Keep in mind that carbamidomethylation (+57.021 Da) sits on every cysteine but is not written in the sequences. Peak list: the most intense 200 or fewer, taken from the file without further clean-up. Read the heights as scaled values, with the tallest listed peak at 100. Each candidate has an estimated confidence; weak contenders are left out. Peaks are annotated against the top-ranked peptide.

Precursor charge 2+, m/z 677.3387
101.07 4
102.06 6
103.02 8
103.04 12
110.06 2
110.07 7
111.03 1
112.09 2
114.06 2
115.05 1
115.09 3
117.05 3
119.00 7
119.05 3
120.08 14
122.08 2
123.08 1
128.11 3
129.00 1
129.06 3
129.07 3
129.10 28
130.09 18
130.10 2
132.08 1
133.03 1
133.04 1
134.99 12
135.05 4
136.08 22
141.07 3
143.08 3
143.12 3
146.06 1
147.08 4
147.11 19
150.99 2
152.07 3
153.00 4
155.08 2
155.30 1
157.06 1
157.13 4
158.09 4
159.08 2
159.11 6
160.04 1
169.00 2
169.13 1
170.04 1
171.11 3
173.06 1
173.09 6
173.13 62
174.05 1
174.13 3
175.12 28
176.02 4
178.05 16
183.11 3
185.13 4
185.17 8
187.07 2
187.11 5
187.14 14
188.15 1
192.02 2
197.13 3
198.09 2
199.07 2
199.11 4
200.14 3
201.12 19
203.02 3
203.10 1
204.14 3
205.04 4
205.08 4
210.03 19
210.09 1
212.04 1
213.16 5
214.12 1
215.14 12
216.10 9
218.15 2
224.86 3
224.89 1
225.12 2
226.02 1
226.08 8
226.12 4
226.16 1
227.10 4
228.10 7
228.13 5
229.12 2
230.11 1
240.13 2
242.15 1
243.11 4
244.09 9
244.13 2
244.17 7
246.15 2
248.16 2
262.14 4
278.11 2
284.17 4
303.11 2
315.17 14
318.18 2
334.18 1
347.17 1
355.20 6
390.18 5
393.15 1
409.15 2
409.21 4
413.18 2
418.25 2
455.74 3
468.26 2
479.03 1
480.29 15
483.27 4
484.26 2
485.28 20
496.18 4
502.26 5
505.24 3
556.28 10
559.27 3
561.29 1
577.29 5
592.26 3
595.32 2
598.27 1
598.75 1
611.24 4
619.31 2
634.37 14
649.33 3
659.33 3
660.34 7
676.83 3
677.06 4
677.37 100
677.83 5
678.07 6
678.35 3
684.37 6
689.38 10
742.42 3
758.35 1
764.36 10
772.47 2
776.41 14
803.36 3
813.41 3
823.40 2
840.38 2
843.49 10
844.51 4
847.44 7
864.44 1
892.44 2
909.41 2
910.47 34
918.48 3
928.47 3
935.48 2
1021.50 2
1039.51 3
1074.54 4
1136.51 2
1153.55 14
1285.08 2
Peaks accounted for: 147.11 y1, 262.14 y2, 409.21 y3, 556.28 y4, 684.37 y5, 813.41 y6, 910.47 y7, 455.74 y7(2+), 1039.51 y8, 1153.55 y9, 577.29 y9(2+), 201.12 b2, 315.17 b3, 129.10 y1-18, 130.09 y1-17, 892.44 y7-18, 1021.50 y8-18, 1136.51 y9-17, 183.11 b2-18, 1074.54 b9-18, 173.13 a2, 355.20 int PEK, 502.26 int PEKF, 649.33 int PEKFF, 764.36 int PEKFFD, 102.06 Imm-E, 120.08 Imm-F, 174.13 a2 13C
ID: SINEPEKFFDK
Chance of being right: 0.99
Error: +1.2 ppm
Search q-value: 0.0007
Source protein: Acetyl-coenzyme A synthetase 2 (ACS2, P52910)
Protein positions: 47-57
Observed mass: 1352.663 Da
Peptide ends: one end was not made by the enzyme

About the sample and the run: Species in the dataset: Chlamydomonas reinhardtii and Saccharomyces cerevisiae. The sample: material: cell lysate; medium: full medium with 2% glucose; extract: GFP-Trap co-immunoprecipitation, on-bead tryptic digest. Digestion protease: trypsin. MS/MS acquired on Q Exactive HF. Processing: isotope clusters collapsed and converted to charge 1; other peaks left as measured.